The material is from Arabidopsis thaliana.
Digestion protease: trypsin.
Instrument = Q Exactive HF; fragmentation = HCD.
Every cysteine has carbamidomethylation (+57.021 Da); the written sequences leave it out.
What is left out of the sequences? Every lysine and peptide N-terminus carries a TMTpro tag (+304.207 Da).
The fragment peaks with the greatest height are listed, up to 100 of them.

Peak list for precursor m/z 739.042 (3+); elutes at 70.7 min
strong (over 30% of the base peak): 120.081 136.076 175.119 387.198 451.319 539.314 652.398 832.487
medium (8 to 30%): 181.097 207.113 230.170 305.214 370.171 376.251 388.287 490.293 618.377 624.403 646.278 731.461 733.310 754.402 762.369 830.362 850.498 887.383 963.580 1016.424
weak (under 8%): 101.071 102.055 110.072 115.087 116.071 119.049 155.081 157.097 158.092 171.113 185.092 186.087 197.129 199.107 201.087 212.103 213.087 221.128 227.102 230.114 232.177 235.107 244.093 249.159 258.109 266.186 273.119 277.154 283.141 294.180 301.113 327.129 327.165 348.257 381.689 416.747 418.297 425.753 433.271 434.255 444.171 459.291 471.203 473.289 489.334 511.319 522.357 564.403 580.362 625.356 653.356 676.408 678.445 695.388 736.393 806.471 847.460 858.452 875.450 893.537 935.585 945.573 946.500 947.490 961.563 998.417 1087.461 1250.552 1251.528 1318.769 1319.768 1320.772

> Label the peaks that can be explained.
y1 +K 451.319
y2 +E 580.362
y3 +D 695.388
y4 +Y 858.452
b4 762.369
b5 +L 875.450
a5 847.460
E immonium 102.055
F immonium 120.081
Y immonium 136.076
tag ion 305.214

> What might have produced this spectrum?
NNNDLAYFTYDEK
Confidence: 0.99
Probable second peptide in the scan: AYLPTLYAEGPSGSDPDR (3+), giving y1 175.119, y3 387.198, b2 539.314, y6 646.278, b3 652.398, y7 733.310, y8 830.362, b5 850.498, y9 887.383, b6 963.580, y10 1016.424, y11 1087.461